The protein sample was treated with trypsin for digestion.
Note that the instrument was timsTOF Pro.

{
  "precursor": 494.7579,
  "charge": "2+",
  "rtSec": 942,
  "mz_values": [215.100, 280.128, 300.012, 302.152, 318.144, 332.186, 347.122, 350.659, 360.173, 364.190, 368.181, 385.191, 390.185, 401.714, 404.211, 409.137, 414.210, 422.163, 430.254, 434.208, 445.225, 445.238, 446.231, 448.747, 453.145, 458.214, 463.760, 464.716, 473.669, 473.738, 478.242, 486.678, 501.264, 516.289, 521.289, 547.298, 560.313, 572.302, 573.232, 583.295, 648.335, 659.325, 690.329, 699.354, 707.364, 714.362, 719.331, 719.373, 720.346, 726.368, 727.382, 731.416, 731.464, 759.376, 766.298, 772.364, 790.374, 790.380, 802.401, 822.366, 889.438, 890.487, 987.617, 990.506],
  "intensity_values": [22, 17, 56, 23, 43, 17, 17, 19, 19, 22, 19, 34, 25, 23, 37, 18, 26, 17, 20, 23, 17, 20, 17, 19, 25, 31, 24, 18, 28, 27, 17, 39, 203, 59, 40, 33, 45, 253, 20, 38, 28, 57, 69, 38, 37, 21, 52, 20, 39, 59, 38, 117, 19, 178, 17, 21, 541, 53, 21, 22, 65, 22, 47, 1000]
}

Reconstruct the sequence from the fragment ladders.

Since the precursor at m/z 494.7579 has charge 2+, its neutral mass is 987.501 Da.

From the C-terminus, the y series, with water plus one proton (19.018) as its origin:
y? 404.211: +385.193 = a gap that this step does not resolve
y? 501.264: +97.053 = P
y? 572.302: +71.038 = A
y? 719.331: +147.029 = M(+15.99)
y? 790.374: +71.043 = A
y? 889.438: +99.064 = V
Subtracting the last y ion from MH+: 99.07 = V

So far the sequence reads VVAM(+15.99)AP{385.193}, with masses in place of the unread parts.

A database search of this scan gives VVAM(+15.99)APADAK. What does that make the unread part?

- ADAK: calculated 385.196, observed 385.193
Its calculated mass is 987.506 Da, and the precursor gives 987.501.

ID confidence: 99%
Interpreted peaks:
internal-VAM(+15.99) 318.144
y7^2+ 360.173
y4 404.211
y9^2+ 445.225
y5 501.264
y6 572.302
b8-64 707.364
y7 719.331
y8-18 772.364
y8 790.374
y9 889.438